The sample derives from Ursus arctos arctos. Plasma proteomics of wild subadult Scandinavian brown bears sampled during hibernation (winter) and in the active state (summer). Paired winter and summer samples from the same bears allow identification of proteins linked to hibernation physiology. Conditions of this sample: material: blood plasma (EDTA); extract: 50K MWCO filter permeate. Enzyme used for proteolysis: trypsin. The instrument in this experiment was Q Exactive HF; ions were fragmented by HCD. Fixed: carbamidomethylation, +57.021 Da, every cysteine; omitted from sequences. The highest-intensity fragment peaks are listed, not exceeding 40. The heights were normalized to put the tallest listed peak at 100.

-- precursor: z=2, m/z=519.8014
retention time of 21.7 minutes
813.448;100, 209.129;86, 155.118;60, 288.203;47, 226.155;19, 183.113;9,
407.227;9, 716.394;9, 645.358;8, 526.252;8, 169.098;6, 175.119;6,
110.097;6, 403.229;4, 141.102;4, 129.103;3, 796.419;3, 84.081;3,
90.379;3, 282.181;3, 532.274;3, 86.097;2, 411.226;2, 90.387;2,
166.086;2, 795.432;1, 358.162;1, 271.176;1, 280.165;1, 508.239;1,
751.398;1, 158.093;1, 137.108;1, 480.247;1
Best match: [Delta:H(2)C(2)]-AKPALEDLR
Probability correct: 0.85
Modifications: an acetaldehyde adduct on the N-terminus
Theoretical neutral mass: 1037.5869 Da
Mass error: +1.3 ppm
Matched intensity: 79%
Cleavages seen: 7 of 8
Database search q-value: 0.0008
Source protein: Apolipoprotein A-I (APOA1, A0A452S0P0)
Position in protein: 230-238
Observed mass: 1037.588 Da
Residues the ladder does not order: A1-K2
Labelled peaks: 175.119 = y1; 288.203 = y2; 403.229 = y3; 532.274 = y4; 645.358 = y5; 716.394 = y6; 813.448 = y7; 407.227 = y7++; 226.155 = b2; 751.398 = b7; 158.093 = y1-NH3; 271.176 = y2-NH3; 795.432 = y7-H2O; 796.419 = y7-NH3; 209.129 = b2-NH3; 141.102 = PA-CO internal; 169.098 = PA internal; 282.181 = PAL internal; 358.162 = LED internal; 411.226 = PALE internal; 526.252 = PALED internal; 84.081 = immonium K-NH3; 86.097 = immonium L/I